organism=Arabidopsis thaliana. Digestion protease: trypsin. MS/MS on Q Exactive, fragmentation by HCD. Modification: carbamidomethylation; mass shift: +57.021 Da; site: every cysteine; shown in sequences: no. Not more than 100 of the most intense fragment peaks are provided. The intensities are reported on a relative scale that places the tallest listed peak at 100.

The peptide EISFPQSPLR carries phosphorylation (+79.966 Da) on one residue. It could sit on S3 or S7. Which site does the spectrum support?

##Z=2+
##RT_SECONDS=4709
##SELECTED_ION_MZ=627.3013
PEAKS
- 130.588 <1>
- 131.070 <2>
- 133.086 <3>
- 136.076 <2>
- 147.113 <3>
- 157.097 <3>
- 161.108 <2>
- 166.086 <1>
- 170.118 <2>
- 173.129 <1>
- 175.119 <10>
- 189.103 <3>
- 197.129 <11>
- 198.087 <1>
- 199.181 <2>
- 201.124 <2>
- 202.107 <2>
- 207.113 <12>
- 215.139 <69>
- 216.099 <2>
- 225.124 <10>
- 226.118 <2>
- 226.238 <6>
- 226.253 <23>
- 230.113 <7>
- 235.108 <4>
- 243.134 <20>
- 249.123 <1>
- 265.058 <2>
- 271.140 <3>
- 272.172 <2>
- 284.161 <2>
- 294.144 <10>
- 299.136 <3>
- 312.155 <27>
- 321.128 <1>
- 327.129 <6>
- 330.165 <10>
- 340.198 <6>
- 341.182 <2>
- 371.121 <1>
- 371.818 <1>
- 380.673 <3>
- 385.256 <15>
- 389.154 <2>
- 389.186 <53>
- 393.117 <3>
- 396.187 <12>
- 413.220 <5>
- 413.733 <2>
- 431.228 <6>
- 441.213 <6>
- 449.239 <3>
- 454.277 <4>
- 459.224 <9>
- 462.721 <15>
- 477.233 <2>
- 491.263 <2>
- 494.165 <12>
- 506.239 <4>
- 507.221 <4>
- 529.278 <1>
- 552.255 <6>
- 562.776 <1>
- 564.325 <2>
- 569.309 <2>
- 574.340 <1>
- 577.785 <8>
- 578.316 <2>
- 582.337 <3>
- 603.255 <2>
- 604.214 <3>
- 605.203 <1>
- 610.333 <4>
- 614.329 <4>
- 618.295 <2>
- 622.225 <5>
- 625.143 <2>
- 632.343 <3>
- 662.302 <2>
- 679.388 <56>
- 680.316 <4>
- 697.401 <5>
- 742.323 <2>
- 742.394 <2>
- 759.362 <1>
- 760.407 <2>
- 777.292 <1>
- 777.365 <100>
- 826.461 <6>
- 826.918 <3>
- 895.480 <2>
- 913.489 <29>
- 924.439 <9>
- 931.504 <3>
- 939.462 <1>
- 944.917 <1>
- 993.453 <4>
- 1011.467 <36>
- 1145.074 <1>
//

The modification resides on S7; written in full, EISFPQS[+79.9663]PLR. The fragment evidence, y6^2 at 389.186, y7^2 at 462.721 and y6 at 777.365, agrees with S7 but not with S3.

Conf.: 99%
Assigned peaks:
y1	175.119
y3	385.256
y4	552.255
y5	680.316
y6	777.365
y6^2	389.186
y7	924.439
y7^2	462.721
y8	1011.467
y8^2	506.239
y9^2	562.776
b2	243.134
b3	330.165
b4	477.233
y4-H3PO4	454.277
y5-H3PO4	582.337
y5-H2O	662.302
y6-H3PO4	679.388
y6-H2O	759.362
y6-H3PO4^2	340.198
y6-NH3^2	380.673
y7-H3PO4	826.461
y7-H3PO4^2	413.733
y8-H3PO4	913.489
y8-H2O	993.453
b2-H2O	225.124
b3-H2O	312.155
b4-H2O	459.224
a2	215.139
a4	449.239
p-H3PO4^2	578.316
p-H2O^2	618.295
internal IS-CO	173.129
internal IS	201.124
internal SF-CO	207.113
internal PQ	226.118
internal SF	235.108
internal S[+79.9663]P	265.058
internal PQS[+79.9663]	393.117
internal PQS[+79.9663]PL	603.255